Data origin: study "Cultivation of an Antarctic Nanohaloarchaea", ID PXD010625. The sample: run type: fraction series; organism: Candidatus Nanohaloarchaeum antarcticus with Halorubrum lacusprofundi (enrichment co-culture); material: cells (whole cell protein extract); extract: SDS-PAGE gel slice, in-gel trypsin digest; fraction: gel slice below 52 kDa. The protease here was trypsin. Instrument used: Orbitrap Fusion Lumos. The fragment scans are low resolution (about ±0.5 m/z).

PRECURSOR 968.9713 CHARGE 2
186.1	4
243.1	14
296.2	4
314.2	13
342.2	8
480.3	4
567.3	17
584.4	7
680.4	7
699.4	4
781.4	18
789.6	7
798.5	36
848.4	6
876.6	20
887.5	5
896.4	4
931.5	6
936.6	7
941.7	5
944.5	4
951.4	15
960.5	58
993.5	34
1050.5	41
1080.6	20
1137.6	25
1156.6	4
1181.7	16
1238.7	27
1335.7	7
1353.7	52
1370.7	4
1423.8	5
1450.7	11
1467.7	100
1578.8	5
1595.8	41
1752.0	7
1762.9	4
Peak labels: 186.1 -> b2; 243.1 -> b3; 314.2 -> a4; 342.2 -> b4; 480.3 -> y4; 567.3 -> y5 or b6-17; 584.4 -> b6; 680.4 -> y6; 699.4 -> b7; 781.4 -> y7; 789.6 -> y14-18^2; 798.5 -> y14^2; 876.6 -> y16^2; 887.5 -> b9; 931.5 -> y17-18^2; 936.6 -> y8-17; 1050.5 -> y9; 1137.6 -> y10; 1156.6 -> b11; 1238.7 -> y11; 1335.7 -> y12-18; 1353.7 -> y12; 1370.7 -> b13; 1450.7 -> y13-17; 1467.7 -> y13; 1578.8 -> y14-17; 1595.8 -> y14; 1752.0 -> y16; 1762.9 -> b17
Interpretation: GQGVKNDTSPD[Carbamidomethyl]TISYAAR
Match confidence: weak
Could also be: GQGVKND[Carbamidomethyl]TSPDTISYAAR (very weak)
The fragments leave the site open.
Neutral mass: 1935.928 Da